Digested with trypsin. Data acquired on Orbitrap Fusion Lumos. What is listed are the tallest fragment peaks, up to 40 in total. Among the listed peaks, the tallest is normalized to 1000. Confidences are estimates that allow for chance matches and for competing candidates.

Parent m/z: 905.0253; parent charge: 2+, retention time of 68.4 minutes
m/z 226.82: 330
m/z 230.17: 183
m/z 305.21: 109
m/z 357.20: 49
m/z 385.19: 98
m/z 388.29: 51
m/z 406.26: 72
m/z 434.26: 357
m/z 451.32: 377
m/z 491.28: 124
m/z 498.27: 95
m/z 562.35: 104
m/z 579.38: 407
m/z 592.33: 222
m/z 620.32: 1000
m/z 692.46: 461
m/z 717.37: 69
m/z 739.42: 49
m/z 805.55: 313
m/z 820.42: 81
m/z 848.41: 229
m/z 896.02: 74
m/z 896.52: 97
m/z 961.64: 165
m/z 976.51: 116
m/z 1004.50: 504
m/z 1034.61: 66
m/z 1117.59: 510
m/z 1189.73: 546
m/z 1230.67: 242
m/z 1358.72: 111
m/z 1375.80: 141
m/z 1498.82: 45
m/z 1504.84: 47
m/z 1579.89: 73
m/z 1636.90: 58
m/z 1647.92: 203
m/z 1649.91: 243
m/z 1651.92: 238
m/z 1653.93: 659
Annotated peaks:
  305.21 cleaved tag
  385.19 internal PMGV
  406.26 a1
  434.26 b1
  451.32 y1
  491.28 b2
  498.27 internal PMGVI
  562.35 y2-NH3
  579.38 y2
  592.33 a3
  620.32 b3
  692.46 y3
  717.37 b4
  805.55 y4
  820.42 a5
  848.41 b5
  896.02 p-H2O++
  896.52 p-NH3++
  961.64 y6
  976.51 a7
  1004.50 b7
  1117.59 b8
  1189.73 y8
  1230.67 b9
  1358.72 b10
  1375.80 y10
Potential peptides:
  (+304.21)-EGEPMGVIIQK(+304.21) (0.99)
Theoretical neutral mass: 1808.0363 Da
Precursor mass error: -0.1 ppm
Bonds covered: 9 of 10
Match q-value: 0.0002